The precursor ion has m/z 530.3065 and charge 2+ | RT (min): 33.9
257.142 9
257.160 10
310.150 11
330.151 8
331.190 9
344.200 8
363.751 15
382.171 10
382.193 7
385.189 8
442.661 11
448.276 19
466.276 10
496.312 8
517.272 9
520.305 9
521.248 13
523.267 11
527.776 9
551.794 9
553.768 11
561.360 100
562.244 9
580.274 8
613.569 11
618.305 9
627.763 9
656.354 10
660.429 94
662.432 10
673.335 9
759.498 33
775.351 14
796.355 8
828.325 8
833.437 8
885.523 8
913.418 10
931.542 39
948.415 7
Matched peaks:
ion	m/z
y4	448.276
y5	561.360
y6	660.429
y7	759.498
y9	931.542
y9++	466.276
b5-H2O	382.171
Ranking:
  GAN(deam)GVVIVTTK - 98%
Chemical formula: C46H82N12O16
Monoisotopic mass: 1058.5972 Da
Error: +1.2 ppm
Share of listed intensity explained: 49%
Bond coverage: 5 of 10
Protein: TonB-linked outer membrane protein, SusC/RagA family (SAMN05444388_1266, A0A1M5W982)
Organism: Flavobacterium johnsoniae
Precursor neutral mass: 1058.598 Da
Residues whose order the peaks leave open: G1-A2, N3-G4, V8-K11

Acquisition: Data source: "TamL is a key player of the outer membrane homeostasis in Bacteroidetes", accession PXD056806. organism=Flavobacterium johnsoniae. Sample details: medium: CYE medium. The protease used was trypsin. MS/MS acquired on timsTOF Pro.